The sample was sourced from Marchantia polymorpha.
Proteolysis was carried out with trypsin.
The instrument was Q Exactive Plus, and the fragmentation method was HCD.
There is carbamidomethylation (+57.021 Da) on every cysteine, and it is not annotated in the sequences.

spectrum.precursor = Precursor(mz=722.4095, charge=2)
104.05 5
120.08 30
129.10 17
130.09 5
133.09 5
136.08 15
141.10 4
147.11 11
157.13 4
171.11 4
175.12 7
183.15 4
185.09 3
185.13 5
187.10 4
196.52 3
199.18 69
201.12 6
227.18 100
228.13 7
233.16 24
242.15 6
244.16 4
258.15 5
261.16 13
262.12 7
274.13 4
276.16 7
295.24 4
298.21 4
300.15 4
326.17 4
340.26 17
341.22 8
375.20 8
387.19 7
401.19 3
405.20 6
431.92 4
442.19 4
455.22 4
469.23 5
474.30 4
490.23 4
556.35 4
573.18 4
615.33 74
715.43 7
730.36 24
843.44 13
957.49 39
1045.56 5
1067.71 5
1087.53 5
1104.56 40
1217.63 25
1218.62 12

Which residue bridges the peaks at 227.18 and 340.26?
Here the gap is 113.08, a match for leucine or isoleucine (L/I) with its residue mass of 113.08.

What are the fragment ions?
147.11 -> y(1), 276.16 -> y(2), 405.20 -> y(3), 615.33 -> y(5), 730.36 -> y(6), 843.44 -> y(7), 957.49 -> y(8), 1104.56 -> y(9), 1217.63 -> y(10), 227.18 -> b(2), 340.26 -> b(3), 129.10 -> y(1)-H2O, 130.09 -> y(1)-NH3, 258.15 -> y(2)-H2O, 387.19 -> y(3)-H2O, 1087.53 -> y(9)-NH3, 199.18 -> a(2), 228.13 -> int(NI), 233.16 -> int(LF-CO), 261.16 -> int(LF), 262.12 -> int(FN), 375.20 -> int(LFN), 469.23 -> int(PLEE), 490.23 -> int(FNID), 120.08 -> imm. F

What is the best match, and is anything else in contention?
LLLFNIDPLEEK, very high

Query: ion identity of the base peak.
m/z 227.18: b(2), the first 2 residues (LL), charge 1+.

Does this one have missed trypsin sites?
Zero missed sites.